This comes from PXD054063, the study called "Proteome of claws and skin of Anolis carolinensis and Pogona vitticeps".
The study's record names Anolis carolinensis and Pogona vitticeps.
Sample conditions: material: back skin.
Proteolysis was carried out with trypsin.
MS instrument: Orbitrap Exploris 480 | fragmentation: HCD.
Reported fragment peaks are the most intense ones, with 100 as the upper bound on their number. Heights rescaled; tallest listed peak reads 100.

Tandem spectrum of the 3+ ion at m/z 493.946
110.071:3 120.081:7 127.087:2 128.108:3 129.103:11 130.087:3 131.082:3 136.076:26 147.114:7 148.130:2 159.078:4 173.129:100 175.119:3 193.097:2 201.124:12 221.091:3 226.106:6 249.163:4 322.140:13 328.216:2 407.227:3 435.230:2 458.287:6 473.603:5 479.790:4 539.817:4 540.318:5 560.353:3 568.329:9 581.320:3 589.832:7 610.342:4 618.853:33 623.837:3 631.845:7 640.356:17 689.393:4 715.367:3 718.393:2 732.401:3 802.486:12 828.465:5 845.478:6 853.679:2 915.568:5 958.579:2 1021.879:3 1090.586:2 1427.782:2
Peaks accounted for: none made
What it could be: no reliable match